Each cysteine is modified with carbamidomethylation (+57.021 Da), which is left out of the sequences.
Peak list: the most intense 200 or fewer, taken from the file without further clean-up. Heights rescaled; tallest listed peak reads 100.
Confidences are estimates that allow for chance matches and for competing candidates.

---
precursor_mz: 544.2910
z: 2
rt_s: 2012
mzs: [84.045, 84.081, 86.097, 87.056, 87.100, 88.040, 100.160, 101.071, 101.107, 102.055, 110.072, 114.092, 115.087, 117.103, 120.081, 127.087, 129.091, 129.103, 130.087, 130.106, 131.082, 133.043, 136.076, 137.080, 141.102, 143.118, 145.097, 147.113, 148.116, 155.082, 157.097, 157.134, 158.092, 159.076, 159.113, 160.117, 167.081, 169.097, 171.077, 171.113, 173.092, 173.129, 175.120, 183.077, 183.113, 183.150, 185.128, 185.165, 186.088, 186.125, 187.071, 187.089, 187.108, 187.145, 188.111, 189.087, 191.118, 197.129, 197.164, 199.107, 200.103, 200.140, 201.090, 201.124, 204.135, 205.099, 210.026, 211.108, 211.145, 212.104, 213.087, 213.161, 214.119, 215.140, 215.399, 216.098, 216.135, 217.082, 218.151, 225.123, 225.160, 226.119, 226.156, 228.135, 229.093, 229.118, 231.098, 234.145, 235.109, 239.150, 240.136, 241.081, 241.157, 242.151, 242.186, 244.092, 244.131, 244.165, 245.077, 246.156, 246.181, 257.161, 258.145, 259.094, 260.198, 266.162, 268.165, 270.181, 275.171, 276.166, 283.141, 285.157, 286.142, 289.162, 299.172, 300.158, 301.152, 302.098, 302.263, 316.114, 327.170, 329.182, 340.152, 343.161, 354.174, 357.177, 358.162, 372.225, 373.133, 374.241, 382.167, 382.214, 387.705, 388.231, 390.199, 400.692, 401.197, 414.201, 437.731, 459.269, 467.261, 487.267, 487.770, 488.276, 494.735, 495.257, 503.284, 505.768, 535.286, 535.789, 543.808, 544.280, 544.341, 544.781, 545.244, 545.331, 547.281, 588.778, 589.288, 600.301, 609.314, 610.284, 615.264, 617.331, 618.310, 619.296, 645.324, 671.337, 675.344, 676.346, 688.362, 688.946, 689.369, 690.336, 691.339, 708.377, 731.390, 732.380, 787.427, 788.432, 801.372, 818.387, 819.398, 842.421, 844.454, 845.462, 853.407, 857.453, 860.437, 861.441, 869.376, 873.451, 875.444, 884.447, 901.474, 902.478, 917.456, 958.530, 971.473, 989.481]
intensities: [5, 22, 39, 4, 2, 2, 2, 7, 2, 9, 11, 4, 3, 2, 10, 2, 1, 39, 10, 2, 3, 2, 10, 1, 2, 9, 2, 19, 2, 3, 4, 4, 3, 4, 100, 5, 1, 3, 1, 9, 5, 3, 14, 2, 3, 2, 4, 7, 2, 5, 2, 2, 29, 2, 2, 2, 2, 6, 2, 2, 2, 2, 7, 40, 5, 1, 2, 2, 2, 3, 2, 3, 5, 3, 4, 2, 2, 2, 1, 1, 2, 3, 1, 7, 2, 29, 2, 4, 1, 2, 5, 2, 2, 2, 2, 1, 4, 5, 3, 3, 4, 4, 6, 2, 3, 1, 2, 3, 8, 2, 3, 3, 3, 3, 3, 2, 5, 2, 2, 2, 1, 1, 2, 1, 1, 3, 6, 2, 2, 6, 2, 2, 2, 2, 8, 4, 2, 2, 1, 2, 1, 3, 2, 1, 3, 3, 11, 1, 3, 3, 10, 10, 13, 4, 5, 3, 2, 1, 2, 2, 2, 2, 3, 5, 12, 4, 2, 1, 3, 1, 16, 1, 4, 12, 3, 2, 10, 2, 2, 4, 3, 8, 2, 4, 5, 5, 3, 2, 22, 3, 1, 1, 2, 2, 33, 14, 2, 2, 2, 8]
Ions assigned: immonium Q-NH3 84.045 | immonium K-NH3 84.081 | immonium L/I 86.097 | immonium N 87.056 | immonium L/I 13C 87.100 | immonium D 88.040 | immonium Q 101.071 | immonium K 101.107 | y1-H2O 129.103 | y1-NH3 130.087 | y1-H2O 13C 130.106 | y1 147.113 | y1 13C 148.116 | a2 159.113 | a2 13C 160.117 | b2-H2O 169.097 | b2 187.108 | b2 13C 188.111 | internal VGG 214.119 | a3 216.135 | b3-H2O 226.119 | internal GVA 228.135 | b3 244.131 | y2-H2O 257.161 | y2-NH3 258.145 | y2 275.171 | b4-H2O 283.141 | internal VAN 285.157 | internal ANL 299.172 | y5-H2O²⁺ 300.158 | b4 301.152 | internal NLD 343.161 | internal LDQ 357.177 | y3 390.199 | internal ANLD 414.201 | y4 503.284 | precursor-H2O²⁺ 535.286 | precursor-H2O²⁺ 13C 535.789 | y5-NH3 600.301 | y5 617.331 | y6-NH3 671.337 | y6 688.362 | y6 13C 689.369 | y7 787.427 | y8 844.454 | y8 13C 845.462 | y9-NH3 884.447 | y9 901.474 | y9 13C 902.478
Proposed sequence: SVGGVANLDQK
Conf.: almost certain
PTMs: none | Formula: C45H78N14O17 | Monoisotopic mass: 1086.5669 Da | Precursor error: +0.5 ppm | Intensity explained: 45% | Bonds covered: 9 of 10 | Protein: Uncharacterized protein (Esi_0041_0039, D8LMS5) | Residues: 190-200 | Protein's organism: Ectocarpus siliculosus | Order not shown by the fragments: S1-V2
Probably mixed in: VEEIDEGAVK [z=2] - b2 229.118 | y2 246.181 | b3 358.162 | y4 374.241 | y6 618.310 | y7 731.390 | y8 860.437 | y9 989.481

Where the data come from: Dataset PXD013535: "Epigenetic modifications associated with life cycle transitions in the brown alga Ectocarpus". The analysed material came from Ectocarpus siliculosus. Sample details: strain: Ec32; material: histones from isolated nuclei; extract: acid-extracted histones, SDS-PAGE gel band, protease digest. For digestion, trypsin was used. Instrument: Q Exactive HF-X; fragmentation: HCD.